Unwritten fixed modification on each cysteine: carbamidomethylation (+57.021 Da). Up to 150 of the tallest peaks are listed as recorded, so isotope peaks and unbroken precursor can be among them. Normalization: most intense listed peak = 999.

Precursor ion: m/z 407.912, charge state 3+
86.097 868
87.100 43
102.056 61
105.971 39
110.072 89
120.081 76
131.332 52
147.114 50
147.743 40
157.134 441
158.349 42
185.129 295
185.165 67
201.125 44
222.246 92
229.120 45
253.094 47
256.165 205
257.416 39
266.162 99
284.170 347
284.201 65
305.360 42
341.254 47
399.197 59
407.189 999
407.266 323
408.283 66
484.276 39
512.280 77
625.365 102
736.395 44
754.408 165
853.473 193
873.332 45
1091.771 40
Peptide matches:
  LAAIVEIIDHK: 0.99
Matched intensity: 59% | Bond coverage: 9 of 10 | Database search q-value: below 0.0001 | Protein's organism: Verticillium dahliae
Peak identities: 147.11 = y1 +K; 284.17 = y2 +H; 399.20 = y3 +D; 512.28 = y4 +I; 625.37 = y5 +I; 754.41 = y6 +E; 853.47 = y7 +V; 185.13 = b2 +LA; 256.17 = b3 +A; 266.16 = y2-H2O; 736.40 = y6-H2O; 157.13 = a2; 253.09 = int. DH; 86.10 = Imm-L/I; 102.06 = Imm-E; 110.07 = Imm-H; 87.10 = Imm-L/I isotope

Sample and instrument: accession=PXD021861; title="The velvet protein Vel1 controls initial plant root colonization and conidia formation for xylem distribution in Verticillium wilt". Sampled organism(s): Verticillium dahliae JR2. Sample conditions: strain: JR2; material: mycelium; medium: potato dextrose medium; time: 72 h growth; extract: GFP-Trap affinity pull-down. Proteins were subjected to digestion with trypsin. The mass spectrometer used for acquisition was Q Exactive HF. Fragment peaks have been charge-reduced to 1+ wherever their charge could be determined.